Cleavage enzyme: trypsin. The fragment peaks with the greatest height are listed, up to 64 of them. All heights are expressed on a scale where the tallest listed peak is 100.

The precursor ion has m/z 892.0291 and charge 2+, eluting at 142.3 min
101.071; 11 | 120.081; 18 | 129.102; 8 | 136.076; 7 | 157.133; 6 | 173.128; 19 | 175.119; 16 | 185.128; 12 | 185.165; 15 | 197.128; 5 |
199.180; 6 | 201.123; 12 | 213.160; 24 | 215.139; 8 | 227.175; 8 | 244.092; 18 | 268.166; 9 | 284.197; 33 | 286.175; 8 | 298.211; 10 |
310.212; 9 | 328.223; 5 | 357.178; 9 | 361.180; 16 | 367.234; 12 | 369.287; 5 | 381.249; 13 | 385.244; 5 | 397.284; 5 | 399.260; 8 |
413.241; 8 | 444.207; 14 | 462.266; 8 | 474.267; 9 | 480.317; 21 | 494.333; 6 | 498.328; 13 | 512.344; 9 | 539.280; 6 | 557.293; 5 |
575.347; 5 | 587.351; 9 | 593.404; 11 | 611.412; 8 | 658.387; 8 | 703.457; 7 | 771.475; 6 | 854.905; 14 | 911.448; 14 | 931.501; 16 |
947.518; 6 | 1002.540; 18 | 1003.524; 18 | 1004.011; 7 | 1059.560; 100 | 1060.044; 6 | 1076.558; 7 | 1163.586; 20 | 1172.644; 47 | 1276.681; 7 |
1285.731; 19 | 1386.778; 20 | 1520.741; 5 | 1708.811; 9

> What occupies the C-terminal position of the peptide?
Arginine, written R.

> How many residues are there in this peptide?
The peptide has 17 residues.

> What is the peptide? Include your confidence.
LVALTLLGAC[+57.0215]LALIGER - 99%

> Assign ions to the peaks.
- y1 +R, 175.119
- y3 +GE, 361.180
- y4 +I, 474.267
- y5 +L, 587.351
- y6 +A, 658.387
- y7 +L, 771.475
- y8 +C[+57.0215], 931.501
- y9 +A, 1002.540
- y10 +G, 1059.560
- y11 +L, 1172.644
- y12 +L, 1285.731
- y13 +T, 1386.778
- b2 +LV, 213.160
- b3 +A, 284.197
- b4 +L, 397.284
- b5 +T, 498.328
- b6 +L, 611.412
- b5-H2O, 480.317
- b6-H2O, 593.404
- a2, 185.165
- a4, 369.287
- internal-AL-CO, 157.133
- internal-AL, 185.128
- internal-LT-H2O, 197.128
- internal-LL-CO, 199.180
- internal-LT, 215.139
- internal-LL, 227.175
- internal-ALT-H2O, 268.166
- internal-ALT, 286.175
- internal-LAL, 298.211
- internal-LTL-H2O, 310.212
- internal-LTL, 328.223
- internal-VALT, 385.244
- internal-ALTL, 399.260
- internal-LIGE, 413.241